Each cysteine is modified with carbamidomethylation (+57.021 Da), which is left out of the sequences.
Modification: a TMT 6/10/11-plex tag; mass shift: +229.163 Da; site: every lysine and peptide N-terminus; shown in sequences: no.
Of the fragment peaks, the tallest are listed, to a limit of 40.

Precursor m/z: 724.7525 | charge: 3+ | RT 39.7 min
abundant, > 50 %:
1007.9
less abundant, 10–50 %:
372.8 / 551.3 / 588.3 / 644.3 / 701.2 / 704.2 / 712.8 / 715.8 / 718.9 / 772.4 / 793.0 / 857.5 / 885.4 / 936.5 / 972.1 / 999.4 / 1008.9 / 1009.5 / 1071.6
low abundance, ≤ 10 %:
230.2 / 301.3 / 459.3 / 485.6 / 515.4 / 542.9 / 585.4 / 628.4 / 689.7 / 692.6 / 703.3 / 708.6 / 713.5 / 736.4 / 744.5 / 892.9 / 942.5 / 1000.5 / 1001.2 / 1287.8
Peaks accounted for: y4 (704.2) | y10 (1287.8) | y10^2 (644.3) | y12^2 +LA (736.4) | y13^2 +L (793.0) | b2 +TQ (459.3) | b2^2 (230.2) | b3 +E (588.3) | b4 +L (701.2) | b6 +LA (885.4) | b15^2 (999.4) | y2-17 (515.4) | y5-17 (744.5) | y14^2 or y6-17 (857.5) | precursor-18^3 (718.9)
Top hit: TQELLAEVQGLGDGKR (0.90)
Formula: C88[13C]8H164N24[15N]2O30
Calculated mass: 2171.2316 Da
Precursor mass error: +1.9 ppm
Explained intensity: 35%
Bonds covered: 6 of 15
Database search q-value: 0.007
Protein: Pleckstrin homology domain-containing family O member 1 (Plekho1, Q9JIY0)
Order not shown by the fragments: T1-Q2, L5-A6, E7-G12, D13-K15

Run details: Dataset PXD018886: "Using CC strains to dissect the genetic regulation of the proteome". Sample organism: Mus musculus. Sample conditions: material: liver; strain: Collaborative Cross inbred strains (mixed); mixed: 10 Collaborative Cross mice of both sexes plus pooled reference channel. enzyme=trypsin. These are CID spectra acquired on Orbitrap Fusion Lumos. Expect fragment mass errors of up to 0.5 m/z.